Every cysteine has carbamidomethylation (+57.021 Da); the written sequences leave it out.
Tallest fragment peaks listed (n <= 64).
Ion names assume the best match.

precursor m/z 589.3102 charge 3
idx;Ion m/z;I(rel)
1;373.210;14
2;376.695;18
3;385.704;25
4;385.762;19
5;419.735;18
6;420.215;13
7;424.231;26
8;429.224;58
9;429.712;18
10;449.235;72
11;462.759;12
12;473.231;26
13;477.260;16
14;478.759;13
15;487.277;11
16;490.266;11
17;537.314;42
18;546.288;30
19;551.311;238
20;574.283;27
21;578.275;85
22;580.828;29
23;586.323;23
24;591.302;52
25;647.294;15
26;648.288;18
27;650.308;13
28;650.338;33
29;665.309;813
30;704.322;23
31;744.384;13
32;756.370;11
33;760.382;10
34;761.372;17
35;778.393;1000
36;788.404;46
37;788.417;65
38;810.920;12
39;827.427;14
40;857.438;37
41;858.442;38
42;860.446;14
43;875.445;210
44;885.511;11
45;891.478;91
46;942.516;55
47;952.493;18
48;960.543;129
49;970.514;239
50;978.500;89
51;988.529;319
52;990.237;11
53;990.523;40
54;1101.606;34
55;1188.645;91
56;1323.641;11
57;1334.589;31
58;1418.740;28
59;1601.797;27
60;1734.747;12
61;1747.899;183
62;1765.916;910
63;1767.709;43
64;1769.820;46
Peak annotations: 778.39: y7; 1765.92: precursor; 665.31: y6; 988.53: b8; 970.51: b8-H2O; 551.31: b9^2; 875.45: b7; 891.48: y8; 1188.65: b10; 978.50: y9; 578.28: y5; 449.24: y4; 788.42: b6; 429.22: b7-H2O^2; 858.44: b7-H2O+i; 857.44: b7-H2O; 1101.61: b9; 650.34: b11-H2O^2; 546.29: a5; 1418.74: b12; 1601.80: b14-H2O; 574.28: b5; 473.23: b4; 385.70: b6-H2O^2; 429.71: b7-NH3^2; 648.29: y6-NH3; 761.37: y7-NH3; 647.29: y6-H2O; 744.38: b13-H2O^2; 760.38: y7-H2O
Top candidate: KDTQTK[+86.0368]SIISETSNK
Reliability: probable, 90%
Molecular formula: C73H128N20O30
Calculated monoisotopic mass: 1764.9105 Da
Intensity explained: 82%
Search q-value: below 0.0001
Protein: Coiled-coil domain-containing protein 90B, mitochondrial (Ccdc90b, Q8C3X2)
Position in protein: 198-212
Organism: Mus musculus
Residues the ladder does not order: K1-Q4, S13-K15

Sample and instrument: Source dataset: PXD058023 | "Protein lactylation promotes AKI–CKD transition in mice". Sampled organism(s): Mus musculus. Sample conditions: material: kidney. Protease used: trypsin. Instrument of acquisition: timsTOF Pro. Charge deconvolution was applied to those fragments whose charge was readable.